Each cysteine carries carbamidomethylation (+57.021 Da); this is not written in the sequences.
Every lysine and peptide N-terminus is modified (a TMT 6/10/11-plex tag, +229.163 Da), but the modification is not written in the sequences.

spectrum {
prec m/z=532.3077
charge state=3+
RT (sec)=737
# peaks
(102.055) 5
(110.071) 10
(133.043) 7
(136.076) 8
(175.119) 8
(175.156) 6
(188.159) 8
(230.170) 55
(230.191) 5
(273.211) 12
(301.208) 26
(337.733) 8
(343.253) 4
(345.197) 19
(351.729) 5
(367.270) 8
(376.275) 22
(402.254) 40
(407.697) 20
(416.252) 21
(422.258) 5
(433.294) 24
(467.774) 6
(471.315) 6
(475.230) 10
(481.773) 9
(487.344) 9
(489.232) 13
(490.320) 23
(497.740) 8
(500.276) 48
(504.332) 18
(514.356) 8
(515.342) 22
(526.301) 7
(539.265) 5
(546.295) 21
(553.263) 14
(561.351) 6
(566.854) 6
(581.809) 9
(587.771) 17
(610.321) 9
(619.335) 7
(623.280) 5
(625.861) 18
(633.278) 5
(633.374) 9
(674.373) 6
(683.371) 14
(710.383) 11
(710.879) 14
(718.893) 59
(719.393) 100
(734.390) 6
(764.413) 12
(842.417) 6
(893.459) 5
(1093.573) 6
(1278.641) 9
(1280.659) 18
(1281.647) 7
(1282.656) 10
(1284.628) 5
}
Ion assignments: y1 = 376.275; y2 = 433.294; y3 = 504.332; y4 = 633.374; y5 = 764.413; y6 = 893.459; y7++ = 625.861; b1 = 345.197; b2++ = 351.729; b3++ = 416.252; b4++ = 481.773; b5++ = 546.295; b6++ = 581.809; b7++ = 610.321; precursor-H2O+++ = 526.301; imm. E = 102.055; whole tag = 230.170
ID: DKEMEAGK [very strong]
Mods: only the fixed ones
Precursor mass error: +0.5 ppm
Bonds covered: 7 of 7
Protein: SWI/SNF related BAF chromatin remodeling complex subunit C1 (SMARCC1, A0A8V1ADU0)
Organism: Gallus gallus
Neutral mass: 1593.901 Da

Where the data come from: Sample from Gallus gallus. Experimental condition: strain: specific-pathogen-free chicken; material: bursa of Fabricius; fraction: 5. Proteolytic enzyme: trypsin. Note that the data were acquired on Q Exactive Plus with HCD fragmentation.